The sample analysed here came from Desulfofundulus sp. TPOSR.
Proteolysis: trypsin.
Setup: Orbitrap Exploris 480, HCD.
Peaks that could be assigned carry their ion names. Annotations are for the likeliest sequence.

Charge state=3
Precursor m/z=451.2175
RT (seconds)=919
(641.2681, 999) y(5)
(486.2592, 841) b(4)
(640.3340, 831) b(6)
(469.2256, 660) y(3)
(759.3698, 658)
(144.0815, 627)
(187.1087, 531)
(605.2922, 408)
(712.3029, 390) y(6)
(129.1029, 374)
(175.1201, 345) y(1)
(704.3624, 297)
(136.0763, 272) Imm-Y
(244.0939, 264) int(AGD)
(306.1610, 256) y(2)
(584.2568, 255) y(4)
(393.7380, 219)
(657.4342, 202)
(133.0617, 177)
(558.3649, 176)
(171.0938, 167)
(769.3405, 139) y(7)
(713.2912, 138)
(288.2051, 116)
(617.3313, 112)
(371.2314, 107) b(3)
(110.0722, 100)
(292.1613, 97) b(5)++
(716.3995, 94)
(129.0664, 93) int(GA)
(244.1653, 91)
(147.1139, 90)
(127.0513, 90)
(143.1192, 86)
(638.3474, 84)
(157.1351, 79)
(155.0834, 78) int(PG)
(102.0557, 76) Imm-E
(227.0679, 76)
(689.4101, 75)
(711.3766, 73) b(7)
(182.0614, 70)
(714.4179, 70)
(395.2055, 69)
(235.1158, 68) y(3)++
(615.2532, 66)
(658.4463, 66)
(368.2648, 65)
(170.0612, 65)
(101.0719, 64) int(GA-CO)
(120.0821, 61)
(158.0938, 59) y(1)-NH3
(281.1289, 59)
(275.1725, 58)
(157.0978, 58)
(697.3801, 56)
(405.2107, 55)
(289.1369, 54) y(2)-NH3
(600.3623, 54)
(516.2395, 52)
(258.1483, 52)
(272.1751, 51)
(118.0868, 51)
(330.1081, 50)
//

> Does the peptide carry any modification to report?
No, none.

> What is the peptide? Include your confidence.
KIEDPGAGDYMR
Posterior probability: 99%